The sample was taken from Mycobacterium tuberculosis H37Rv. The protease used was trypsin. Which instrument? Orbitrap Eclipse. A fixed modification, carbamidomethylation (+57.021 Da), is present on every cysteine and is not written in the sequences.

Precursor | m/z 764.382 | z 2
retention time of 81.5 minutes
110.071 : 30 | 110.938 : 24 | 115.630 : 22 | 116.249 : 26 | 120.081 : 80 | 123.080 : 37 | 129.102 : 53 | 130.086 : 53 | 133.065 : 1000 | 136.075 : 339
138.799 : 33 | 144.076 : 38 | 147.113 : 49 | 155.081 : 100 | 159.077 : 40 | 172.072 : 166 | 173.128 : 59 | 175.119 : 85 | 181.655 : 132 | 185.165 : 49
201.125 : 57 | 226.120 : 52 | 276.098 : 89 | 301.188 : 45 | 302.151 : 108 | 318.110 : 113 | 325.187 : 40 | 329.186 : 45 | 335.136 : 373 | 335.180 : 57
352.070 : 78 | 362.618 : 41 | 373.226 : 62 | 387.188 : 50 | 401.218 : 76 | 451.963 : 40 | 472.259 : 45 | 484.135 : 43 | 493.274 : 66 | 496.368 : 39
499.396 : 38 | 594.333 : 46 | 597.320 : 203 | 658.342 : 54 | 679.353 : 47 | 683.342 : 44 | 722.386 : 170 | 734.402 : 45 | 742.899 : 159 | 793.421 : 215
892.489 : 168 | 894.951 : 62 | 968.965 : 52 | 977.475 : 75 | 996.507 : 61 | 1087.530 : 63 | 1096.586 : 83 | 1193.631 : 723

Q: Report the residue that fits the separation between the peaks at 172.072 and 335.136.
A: The gap comes to 163.064. The residue that fits is tyrosine (Y), residue mass 163.063.

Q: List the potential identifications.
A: NGYPGFVAGATFAQK (99%)

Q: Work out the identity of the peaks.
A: 147.11 (y1), 493.27 (y4), 722.39 (y7), 793.42 (y8), 892.49 (y9), 1096.59 (y11), 1193.63 (y12), 597.32 (y12 2+), 172.07 (b2), 335.14 (b3), 129.10 (y1-H2O), 130.09 (y1-NH3), 329.19 (y3-NH3), 318.11 (b3-NH3), 144.08 (a2), 155.08 (int PG), 302.15 (int PGF), 401.22 (int PGFV), 472.26 (int PGFVA), 120.08 (Imm-F), 136.08 (Imm-Y)

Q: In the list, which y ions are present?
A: y1, y4, y7, y8, y9, y11 and y12.